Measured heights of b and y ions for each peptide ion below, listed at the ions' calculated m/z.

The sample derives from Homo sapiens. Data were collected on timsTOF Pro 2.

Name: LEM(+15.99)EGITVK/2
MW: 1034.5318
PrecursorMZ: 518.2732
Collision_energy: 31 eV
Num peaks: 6
347.229 515 y3
517.334 999 y5
646.377 379 y6
790.365 189 b7
793.412 878 y7
922.455 681 y8

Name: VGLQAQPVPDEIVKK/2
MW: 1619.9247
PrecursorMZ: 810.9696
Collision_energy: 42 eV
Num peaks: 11
398.240 999 b4
469.277 954 b5
487.360 620 y4
597.336 507 b6
793.457 325 b8
828.483 394 y7
927.551 318 y8
1024.604 802 y9
1134.579 431 b11
1152.662 288 y10
1223.699 507 y11

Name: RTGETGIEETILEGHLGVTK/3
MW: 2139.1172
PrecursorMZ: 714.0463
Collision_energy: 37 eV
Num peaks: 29
404.250 364 y4
477.274 814 y9^2+
517.334 430 y5
533.816 695 y10^2+
537.757 437 b10^2+
584.340 60 y11^2+
594.299 390 b11^2+
602.289 880 b6
654.393 999 y6
711.415 582 y7
715.362 834 b13^2+
715.373 728 b7
798.436 357 y15^2+
812.402 701 b15^2+
840.457 602 y8
844.416 496 b8
868.944 728 b16^2+
897.455 463 b17^2+
913.481 443 y17^2+
946.989 642 b18^2+
953.541 265 y9
973.458 397 b9
997.513 522 b19^2+
1066.625 199 y10
1074.506 337 b10
1167.673 119 y11
1187.590 344 b11
1296.716 278 y12
1300.674 139 b12

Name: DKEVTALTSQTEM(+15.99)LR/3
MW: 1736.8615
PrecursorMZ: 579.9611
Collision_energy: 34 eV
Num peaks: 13
288.203 820 y2
373.172 634 b3
472.240 455 b4
491.237 320 y8^2+
564.281 999 y4
573.288 365 b5
644.325 388 b6
665.329 567 y5
757.409 350 b7
793.387 544 y6
858.457 604 b8
880.419 239 y7
981.467 298 y8